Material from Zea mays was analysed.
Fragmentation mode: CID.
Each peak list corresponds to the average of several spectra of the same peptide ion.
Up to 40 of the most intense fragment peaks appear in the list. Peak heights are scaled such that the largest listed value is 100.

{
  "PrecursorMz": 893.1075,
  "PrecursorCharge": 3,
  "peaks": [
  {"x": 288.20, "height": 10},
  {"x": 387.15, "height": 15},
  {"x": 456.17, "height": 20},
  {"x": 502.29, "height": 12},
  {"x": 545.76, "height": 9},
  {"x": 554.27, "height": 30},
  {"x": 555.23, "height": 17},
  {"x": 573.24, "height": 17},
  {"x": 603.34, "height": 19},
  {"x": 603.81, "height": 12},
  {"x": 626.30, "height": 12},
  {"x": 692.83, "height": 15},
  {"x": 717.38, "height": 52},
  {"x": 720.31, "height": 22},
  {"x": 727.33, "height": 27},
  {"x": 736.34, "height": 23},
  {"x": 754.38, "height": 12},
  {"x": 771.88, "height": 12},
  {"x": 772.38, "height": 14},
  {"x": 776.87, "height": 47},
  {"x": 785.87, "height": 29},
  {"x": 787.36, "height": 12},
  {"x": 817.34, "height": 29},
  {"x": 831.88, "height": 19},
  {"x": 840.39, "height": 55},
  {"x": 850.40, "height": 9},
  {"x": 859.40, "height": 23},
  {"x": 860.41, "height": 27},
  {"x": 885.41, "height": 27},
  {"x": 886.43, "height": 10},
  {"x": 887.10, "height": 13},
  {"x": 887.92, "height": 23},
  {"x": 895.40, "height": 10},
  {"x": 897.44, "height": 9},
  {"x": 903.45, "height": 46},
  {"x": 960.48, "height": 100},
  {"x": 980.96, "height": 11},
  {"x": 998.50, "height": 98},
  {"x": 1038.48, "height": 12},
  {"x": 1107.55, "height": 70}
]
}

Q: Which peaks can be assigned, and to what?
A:
288.20,y2
502.29,y4
603.34,y5
717.38,y6
903.45,y7
960.48,y8
1107.55,y9
554.27,y9^2
603.81,y10^2
840.39,y15^2
754.38,b6
885.41,b7
998.50,b8
692.83,b12^2
736.34,b13^2
785.87,b14^2
859.40,b15^2
887.92,b16^2
980.96,b17^2
886.43,y7-NH3
545.76,y9-NH3^2
831.88,y15-NH3^2
626.30,b11-H2O^2
727.33,b13-H2O^2
776.87,b14-H2O^2
850.40,b15-H2O^2
887.10,p-H2O^3
387.15,internal PSSD
573.24,internal PSSDSV

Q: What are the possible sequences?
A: IFNHEIMIPSSDSVFGWNTDVIR
Confidence in the match: firm
Other candidates: none found